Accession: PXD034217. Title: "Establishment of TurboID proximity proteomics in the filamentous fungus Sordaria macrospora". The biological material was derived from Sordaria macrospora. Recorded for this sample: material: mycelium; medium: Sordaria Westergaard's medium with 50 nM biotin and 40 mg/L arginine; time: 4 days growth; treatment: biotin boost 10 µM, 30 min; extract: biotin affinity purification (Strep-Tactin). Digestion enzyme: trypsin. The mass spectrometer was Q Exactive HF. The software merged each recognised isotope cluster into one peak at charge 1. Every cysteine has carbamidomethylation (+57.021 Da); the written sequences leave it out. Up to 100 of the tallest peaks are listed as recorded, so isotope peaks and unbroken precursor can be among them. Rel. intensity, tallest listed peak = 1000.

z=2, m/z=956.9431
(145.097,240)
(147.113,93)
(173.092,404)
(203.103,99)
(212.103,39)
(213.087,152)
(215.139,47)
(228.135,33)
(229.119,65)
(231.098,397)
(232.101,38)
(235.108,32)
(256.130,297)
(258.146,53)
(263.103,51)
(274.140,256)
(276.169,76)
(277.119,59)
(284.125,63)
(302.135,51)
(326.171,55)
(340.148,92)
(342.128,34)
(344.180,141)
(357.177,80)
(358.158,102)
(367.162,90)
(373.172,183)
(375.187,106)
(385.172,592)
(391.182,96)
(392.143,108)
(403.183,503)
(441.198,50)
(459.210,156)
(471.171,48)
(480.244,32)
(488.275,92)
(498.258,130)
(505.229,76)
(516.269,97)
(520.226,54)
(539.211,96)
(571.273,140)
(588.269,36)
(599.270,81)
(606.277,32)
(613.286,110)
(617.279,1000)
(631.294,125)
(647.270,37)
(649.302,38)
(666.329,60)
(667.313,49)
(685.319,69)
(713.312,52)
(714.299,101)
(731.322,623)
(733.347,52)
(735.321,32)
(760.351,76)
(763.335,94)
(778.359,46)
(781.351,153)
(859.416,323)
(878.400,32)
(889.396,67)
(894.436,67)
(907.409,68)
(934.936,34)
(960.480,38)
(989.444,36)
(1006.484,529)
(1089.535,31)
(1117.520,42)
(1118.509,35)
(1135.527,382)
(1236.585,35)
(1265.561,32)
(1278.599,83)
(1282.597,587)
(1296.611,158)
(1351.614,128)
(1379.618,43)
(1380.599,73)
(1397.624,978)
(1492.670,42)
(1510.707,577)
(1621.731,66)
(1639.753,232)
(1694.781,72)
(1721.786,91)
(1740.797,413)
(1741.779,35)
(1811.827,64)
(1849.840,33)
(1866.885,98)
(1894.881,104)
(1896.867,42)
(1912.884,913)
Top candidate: TATEIDFEFKNPES[Formyl]EK
Posterior probability: 90%
Alternative assignments: -
Chemical formula: C84H125N19O32 | Theoretical neutral mass: 1911.8738 Da | Backbone bonds with an ion: 14 of 15 | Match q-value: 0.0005 | Species: Sordaria macrospora
Assigned peaks:
- 147.113: y(1) +K
- 391.182: y(3) +S[Formyl]E
- 520.226: y(4) +E
- 617.279: y(5) +P
- 731.322: y(6) +N
- 859.416: y(7) +K
- 1006.484: y(8) +F
- 1135.527: y(9) +E
- 1282.597: y(10) +F
- 1397.624: y(11) +D
- 1510.707: y(12) +I
- 1639.753: y(13) +E
- 1740.797: y(14) +T
- 1811.827: y(15) +A
- 173.092: b(2) +TA
- 274.140: b(3) +T
- 403.183: b(4) +E
- 516.269: b(5) +I
- 631.294: b(6) +D
- 778.359: b(7) +F
- 907.409: b(8) +E
- 1296.611: b(11) +FKN
- 258.146: y(2)-H2O
- 373.172: y(3)-H2O
- 599.270: y(5)-H2O
- 713.312: y(6)-H2O
- 714.299: y(6)-NH3
- 1117.520: y(9)-H2O
- 1118.509: y(9)-NH3
- 1265.561: y(10)-NH3
- 1379.618: y(11)-H2O
- 1380.599: y(11)-NH3
- 1621.731: y(13)-H2O
- 256.130: b(3)-H2O
- 385.172: b(4)-H2O
- 498.258: b(5)-H2O
- 613.286: b(6)-H2O
- 760.351: b(7)-H2O
- 889.396: b(8)-H2O
- 1278.599: b(11)-H2O
- 145.097: a(2)
- 375.187: a(4)
- 488.275: a(5)
- 1912.884: precursor
- 203.103: TE-CO internal
- 212.103: NP internal
- 213.087: TE-H2O internal
- 229.119: ID internal
- 231.098: TE internal
- 235.108: DF-CO internal
- 263.103: DF internal
- 276.169: FK internal
- 277.119: FE internal
- 284.125: ATE-H2O internal
- 302.135: ATE internal
- 326.171: TEI-H2O internal
- 342.128: PES[Formyl] internal
- 344.180: TEI internal
- 392.143: DFE internal
- 459.210: TEID internal
- 471.171: PES[Formyl]E internal
- 505.229: EIDF internal
- 539.211: DFEF internal
- 232.101: TE internal isotope